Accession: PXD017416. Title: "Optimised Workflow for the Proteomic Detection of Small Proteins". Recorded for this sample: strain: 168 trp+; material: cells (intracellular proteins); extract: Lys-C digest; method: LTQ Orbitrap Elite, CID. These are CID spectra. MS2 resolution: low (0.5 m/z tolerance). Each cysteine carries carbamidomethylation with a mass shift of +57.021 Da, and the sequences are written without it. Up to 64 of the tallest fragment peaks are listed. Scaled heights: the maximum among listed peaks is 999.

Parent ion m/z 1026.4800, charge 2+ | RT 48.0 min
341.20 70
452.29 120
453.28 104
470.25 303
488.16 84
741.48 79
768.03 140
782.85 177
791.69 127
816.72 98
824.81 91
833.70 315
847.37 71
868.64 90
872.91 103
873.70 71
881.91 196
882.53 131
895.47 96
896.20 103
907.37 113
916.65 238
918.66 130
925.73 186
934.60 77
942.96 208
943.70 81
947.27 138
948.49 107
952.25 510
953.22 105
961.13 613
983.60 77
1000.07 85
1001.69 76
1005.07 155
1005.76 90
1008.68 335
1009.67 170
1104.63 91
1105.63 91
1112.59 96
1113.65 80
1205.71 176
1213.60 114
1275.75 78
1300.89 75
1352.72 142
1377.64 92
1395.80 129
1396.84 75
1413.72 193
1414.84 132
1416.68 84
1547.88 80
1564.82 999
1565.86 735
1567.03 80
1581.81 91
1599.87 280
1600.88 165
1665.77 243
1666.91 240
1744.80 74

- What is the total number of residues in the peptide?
  20 residues.

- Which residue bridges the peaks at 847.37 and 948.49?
  Observed 101.12, residue mass 101.05, matched to threonine (T).

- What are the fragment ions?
  453.28 y4, 1104.63 y11, 1205.71 y12 +T, 1352.72 y13 +F, 1564.82 y15 +PD, 782.85 y15++, 1665.77 y16 +T, 833.70 y16++, 918.66 y18++ +GI, 488.16 b5, 847.37 b8 +PDF, 948.49 b9 +T, 1213.60 b12 +AGH, 1413.72 b14 +SL, 1599.87 b16 +GE, 925.73 b18++ +YS, 961.13 b19++ +A, 470.25 b5-H2O, 1001.69 b10-H2O, 1395.80 b14-H2O, 1581.81 b16-H2O, 1744.80 b17-H2O, 952.25 b19-H2O++, 1396.84 b14-H2O M+1, 1414.84 b14 M+1, 1565.86 y15 M+1, 1600.88 b16 M+1, 1666.91 y16 M+1

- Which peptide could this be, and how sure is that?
  * ESGITPDFTAGHSLGEYSAL: 99%

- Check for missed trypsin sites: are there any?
  None present.

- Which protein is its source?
  Malonyl CoA-acyl carrier protein transacylase (fabD, P71019), residues 79 to 98.

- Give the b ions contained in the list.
  b5, b8, b9, b12, b14, b16, b18 and b19.

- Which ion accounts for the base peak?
  m/z 1564.82 is identified as y15, representing the last 15 residues (PDFTAGHSLGEYSAL), charge 1+.